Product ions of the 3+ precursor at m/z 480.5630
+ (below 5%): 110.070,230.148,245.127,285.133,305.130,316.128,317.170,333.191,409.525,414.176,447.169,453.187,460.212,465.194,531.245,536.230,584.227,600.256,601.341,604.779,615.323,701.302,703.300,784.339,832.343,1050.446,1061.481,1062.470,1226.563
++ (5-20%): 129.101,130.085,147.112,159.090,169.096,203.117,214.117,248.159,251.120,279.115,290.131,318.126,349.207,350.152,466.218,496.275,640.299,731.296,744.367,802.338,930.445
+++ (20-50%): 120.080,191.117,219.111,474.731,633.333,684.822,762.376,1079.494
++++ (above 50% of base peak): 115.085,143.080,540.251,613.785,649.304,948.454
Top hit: AAAFMWEHFTTK (confident)
Modified residues: none
Elemental formula: C68H94N16O17S
Theoretical neutral mass: 1438.6704 Da
Explained intensity: 94%
Cleavages seen: 11 of 11
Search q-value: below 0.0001
Order not shown by the fragments: none
Peak labels:
- immonium H, 110.070
- a2, 115.085
- immonium F, 120.080
- y1-H2O, 129.101
- y1-NH3, 130.085
- b2, 143.080
- y1, 147.112
- immonium W, 159.090
- internal-AF-CO, 191.117
- b3, 214.117
- internal-AF, 219.111
- y2-H2O, 230.148
- y2, 248.159
- internal-FM-CO, 251.120
- internal-FM, 279.115
- internal-HF, 285.133
- internal-MW-CO, 290.131
- internal-WE, 316.128
- y5²⁺, 317.170
- internal-MW, 318.126
- y3, 349.207
- internal-AFM, 350.152
- y9³⁺, 409.525
- internal-EHF, 414.176
- internal-MWE, 447.169
- internal-WEH, 453.187
- internal-FMW, 465.194
- y7-NH3²⁺, 466.218
- y7²⁺, 474.731
- y4, 496.275
- y8-H2O²⁺, 531.245
- internal-AFMW, 536.230
- y8²⁺, 540.251
- internal-MWEH, 584.227
- internal-WEHF, 600.256
- y9-H2O²⁺, 604.779
- y9²⁺, 613.785
- y5-H2O, 615.323
- y5, 633.333
- y10-H2O²⁺, 640.299
- y10²⁺, 649.304
- y11²⁺, 684.822
- y6-H2O, 744.367
- y6, 762.376
- y7-H2O, 930.445
- y7, 948.454
- y8-H2O, 1061.481
- y8-NH3, 1062.470
- y8, 1079.494
- y9, 1226.563

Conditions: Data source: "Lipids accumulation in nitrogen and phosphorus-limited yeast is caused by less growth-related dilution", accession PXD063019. Species in the dataset: Yarrowia lipolytica and Rhodotorula toruloides. Sample details: strain: IFO0880; material: cells; method: label-free data-dependent acquisition, Orbitrap Fusion Lumos. Proteolysis: trypsin. Note that fragmentation was by HCD.